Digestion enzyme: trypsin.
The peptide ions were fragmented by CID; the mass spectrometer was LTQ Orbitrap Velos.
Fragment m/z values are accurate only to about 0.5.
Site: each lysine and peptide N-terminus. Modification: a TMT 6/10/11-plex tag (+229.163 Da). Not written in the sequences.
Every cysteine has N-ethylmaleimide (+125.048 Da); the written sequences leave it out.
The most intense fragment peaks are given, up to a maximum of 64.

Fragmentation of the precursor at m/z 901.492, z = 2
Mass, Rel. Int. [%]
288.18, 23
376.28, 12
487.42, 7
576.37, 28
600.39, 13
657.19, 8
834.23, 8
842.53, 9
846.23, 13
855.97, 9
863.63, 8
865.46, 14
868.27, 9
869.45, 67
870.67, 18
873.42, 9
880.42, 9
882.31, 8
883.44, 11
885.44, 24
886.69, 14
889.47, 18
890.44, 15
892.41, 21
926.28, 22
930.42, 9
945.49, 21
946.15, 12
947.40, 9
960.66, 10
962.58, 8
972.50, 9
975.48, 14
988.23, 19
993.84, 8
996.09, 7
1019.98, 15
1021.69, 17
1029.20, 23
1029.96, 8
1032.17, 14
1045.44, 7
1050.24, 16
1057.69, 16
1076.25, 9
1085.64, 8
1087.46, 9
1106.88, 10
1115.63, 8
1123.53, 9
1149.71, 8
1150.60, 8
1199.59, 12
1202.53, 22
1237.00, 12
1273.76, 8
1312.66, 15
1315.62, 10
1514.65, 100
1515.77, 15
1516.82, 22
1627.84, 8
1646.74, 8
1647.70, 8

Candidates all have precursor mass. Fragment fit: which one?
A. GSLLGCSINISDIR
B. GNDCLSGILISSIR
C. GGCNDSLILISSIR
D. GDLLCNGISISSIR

Answer: A

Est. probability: 99%
Ions assigned: 288.18 -> y2, 487.42 -> b3, 600.39 -> b4, 885.44 -> b6, 892.41 -> prec-H2O^2, 972.50 -> b7, 1085.64 -> b8, 1199.59 -> b9, 1202.53 -> y10, 1312.66 -> b10, 1315.62 -> y11, 1514.65 -> b12, 1515.77 -> y13, 1627.84 -> b13